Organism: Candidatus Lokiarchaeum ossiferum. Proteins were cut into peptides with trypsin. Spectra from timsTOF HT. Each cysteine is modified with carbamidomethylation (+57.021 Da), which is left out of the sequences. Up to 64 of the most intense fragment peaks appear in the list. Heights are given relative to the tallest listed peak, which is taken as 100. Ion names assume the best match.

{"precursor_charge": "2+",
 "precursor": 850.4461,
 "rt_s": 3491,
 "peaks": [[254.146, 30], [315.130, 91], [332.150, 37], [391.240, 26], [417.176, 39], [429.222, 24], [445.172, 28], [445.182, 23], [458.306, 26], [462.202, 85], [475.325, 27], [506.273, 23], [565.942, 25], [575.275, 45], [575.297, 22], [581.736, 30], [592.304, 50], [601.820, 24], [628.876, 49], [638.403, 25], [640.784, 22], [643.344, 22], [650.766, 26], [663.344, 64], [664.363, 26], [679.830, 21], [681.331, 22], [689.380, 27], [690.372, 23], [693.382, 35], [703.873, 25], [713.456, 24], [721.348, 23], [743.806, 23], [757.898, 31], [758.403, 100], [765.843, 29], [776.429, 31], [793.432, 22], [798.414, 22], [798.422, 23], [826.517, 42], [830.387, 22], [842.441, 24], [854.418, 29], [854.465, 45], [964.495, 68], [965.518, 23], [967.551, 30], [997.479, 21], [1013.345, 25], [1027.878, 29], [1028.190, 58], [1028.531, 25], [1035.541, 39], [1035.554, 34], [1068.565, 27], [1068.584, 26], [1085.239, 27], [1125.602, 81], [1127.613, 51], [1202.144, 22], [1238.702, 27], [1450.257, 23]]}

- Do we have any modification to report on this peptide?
  No, none to report.

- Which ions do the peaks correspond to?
  y6 at 854.47 | y7 +L at 967.55 | y8 +T at 1068.58 | y9 +G at 1125.60 | y10 +I at 1238.70 | y11++ +F at 693.38 | y12++ +E at 757.90 | y13++ +A at 793.43 | b3 +NAE at 315.13 | b4 +F at 462.20 | b5 +I at 575.28 | y5-H2O at 689.38 | b4-NH3 at 445.17

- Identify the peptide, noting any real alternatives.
  NAEFIGTLFEQFRK
Assignment confidence: 99%
Other candidates: none in contention

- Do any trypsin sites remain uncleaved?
  1, namely after R13.

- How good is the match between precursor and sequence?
  The calculated m/z is 850.4438, so the error is +2.8 ppm.

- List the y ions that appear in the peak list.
  y6, y7, y8, y9, y10, y11, y12 and y13.